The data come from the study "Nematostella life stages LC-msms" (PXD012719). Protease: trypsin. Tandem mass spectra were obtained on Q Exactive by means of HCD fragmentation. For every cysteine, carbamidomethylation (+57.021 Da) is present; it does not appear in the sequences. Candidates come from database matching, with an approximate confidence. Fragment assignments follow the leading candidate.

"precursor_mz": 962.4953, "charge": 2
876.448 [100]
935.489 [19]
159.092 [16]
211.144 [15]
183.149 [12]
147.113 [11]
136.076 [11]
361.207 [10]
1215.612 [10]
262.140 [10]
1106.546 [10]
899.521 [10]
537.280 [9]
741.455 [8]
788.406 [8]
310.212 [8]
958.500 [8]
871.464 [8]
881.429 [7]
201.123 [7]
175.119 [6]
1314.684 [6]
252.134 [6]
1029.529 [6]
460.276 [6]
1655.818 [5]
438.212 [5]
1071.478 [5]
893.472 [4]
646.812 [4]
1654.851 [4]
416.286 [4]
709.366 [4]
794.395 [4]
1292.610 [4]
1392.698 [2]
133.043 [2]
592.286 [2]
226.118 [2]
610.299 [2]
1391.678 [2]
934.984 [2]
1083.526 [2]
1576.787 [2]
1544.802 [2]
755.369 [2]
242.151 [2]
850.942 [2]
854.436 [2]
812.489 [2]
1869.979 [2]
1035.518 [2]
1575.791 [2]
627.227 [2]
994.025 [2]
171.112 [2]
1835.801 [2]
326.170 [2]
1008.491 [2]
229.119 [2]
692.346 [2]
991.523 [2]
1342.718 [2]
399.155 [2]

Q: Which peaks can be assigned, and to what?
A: 147.113 y1 | 159.092 imm W | 226.118 PQ internal | 242.151 a3 | 252.134 b3-18 | 262.140 y2 | 361.207 y3 | 438.212 PPGW internal | 460.276 y4 | 537.280 PPGWV internal | 592.286 b6-18 | 610.299 b6 | 709.366 b7 | 854.436 y7-17 | 871.464 y7 | 876.448 y15^2 | 958.500 y8 | 1029.529 y9 | 1215.612 y10 | 1314.684 y11 | 1654.851 y14

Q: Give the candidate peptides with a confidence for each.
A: ATPPGWVWASPQWVVDK [99%]

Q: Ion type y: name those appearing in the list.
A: y1, y2, y3, y4, y7, y8, y9, y10, y11, y14 and y15.

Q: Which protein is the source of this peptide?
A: C2 domain-containing protein (NEMVEDRAFT_v1g98802, A7RZG6), residues 779 to 795 (not unique: other genes encoding it, 1).

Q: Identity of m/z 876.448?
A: The peak at m/z 876.448 comes from y15^2, that is, the last 15 residues (PPGWVWASPQWVVDK), charge 2+.

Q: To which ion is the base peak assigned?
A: It is y15^2 at m/z 876.448: the last 15 residues (PPGWVWASPQWVVDK), charge 2+.